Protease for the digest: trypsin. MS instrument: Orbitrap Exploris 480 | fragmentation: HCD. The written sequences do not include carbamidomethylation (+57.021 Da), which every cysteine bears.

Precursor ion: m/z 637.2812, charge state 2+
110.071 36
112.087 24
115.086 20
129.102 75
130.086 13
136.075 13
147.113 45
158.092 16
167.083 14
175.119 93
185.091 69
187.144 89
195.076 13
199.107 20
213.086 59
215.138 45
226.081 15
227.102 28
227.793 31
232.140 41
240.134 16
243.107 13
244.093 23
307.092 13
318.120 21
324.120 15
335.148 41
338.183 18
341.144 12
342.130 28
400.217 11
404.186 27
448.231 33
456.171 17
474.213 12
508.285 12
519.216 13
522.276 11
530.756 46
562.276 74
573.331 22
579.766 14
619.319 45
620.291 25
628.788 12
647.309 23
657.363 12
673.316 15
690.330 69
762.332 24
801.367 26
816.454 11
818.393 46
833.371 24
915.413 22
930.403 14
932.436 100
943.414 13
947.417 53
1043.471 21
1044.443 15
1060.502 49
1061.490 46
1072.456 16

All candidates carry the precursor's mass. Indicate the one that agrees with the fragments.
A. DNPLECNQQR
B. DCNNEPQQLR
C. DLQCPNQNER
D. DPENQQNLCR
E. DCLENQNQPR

D, DPENQQNLCR. Matched fragment ions of the b and y series: 3 for A, 2 for B, 2 for C, 12 for D and 2 for E.

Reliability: secure, 99%
What each peak is:
| m/z | ion |
|---|---|
| 932.436 | y7 |
| 175.119 | y1 |
| 562.276 | y4 |
| 185.091 | a2 |
| 690.330 | y5 |
| 213.086 | b2 |
| 1061.490 | y8 |
| 818.393 | y6 |
| 335.148 | y2 |
| 448.231 | y3 |
| 342.130 | b3 |
| 227.102 | int. PE |
| 801.367 | y6-NH3 |
| 112.087 | Imm-R-NH3 |
| 244.093 | int. EN |
| 915.413 | y7-NH3 |
| 1043.471 | y8-H2O |
| 318.120 | y2-NH3 |
| 199.107 | int. PE-CO |
| 456.171 | b4 |
| 158.092 | y1-NH3 |
| 226.081 | int. EN-H2O |
| 1044.443 | y8-NH3 |
| 673.316 | y5-NH3 |
| 324.120 | b3-H2O |
| 579.766 | y9^2 |
| 195.076 | b2-H2O |
| 243.107 | int. NQ |
| 341.144 | int. PEN |
Likely co-fragmented peptide: TIINADKDGDGR, charge 2, m/z 637.82; its peaks: b2 215.138, y2 232.140, y4 404.186, y5 519.216, y6 647.309, y7 762.332, y8 833.371, y9 947.417, y10 1060.502